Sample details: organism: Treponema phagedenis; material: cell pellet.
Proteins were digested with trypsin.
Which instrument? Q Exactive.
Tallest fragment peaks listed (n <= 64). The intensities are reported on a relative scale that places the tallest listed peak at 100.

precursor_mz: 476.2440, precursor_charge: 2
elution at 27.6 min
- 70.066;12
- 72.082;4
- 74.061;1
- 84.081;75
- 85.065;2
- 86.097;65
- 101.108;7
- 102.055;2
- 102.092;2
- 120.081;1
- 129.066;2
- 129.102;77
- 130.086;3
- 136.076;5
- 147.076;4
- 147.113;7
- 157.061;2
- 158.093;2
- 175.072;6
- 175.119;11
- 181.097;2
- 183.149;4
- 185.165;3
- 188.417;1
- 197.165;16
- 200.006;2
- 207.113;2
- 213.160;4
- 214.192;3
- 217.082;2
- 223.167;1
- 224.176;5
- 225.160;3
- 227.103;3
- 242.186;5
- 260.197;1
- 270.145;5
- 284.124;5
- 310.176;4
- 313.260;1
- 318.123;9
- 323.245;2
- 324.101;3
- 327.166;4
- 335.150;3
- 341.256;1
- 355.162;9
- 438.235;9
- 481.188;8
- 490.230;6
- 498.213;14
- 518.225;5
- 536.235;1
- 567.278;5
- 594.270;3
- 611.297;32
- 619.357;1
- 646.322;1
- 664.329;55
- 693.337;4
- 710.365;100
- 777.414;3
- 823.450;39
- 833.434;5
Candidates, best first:
#1 SSLPEGAYK, 0.99
Molecular formula: C42H66N10O15; Precursor mass error: +2.7 ppm; Backbone bonds with an ion: 6 of 8; Measured neutral mass: 950.473 Da; Residues whose order the peaks leave open: G6-A7
Matched peaks:
imm(P)	70.066
imm(K-NH3)	84.081
imm(L/I)	86.097
imm(K)	101.108
imm(E)	102.055
y1-H2O	129.102
y1-NH3	130.086
imm(Y)	136.076
a2	147.076
y1	147.113
b2-H2O	157.061
b2	175.072
b3-H2O	270.145
PEG internal	284.124
y2	310.176
PEGA internal	355.162
y4	438.235
PEGAY internal	518.225
y5	567.278
y6-H2O	646.322
y6	664.329
y7	777.414
Probable second peptide in the scan: KIVLYC[+57.0215]R/2 at m/z 476.28, with y1 175.119, b2 242.186, y2 335.150, b3 341.256, y3 498.213, y4 611.297, y5 710.365, y6 823.450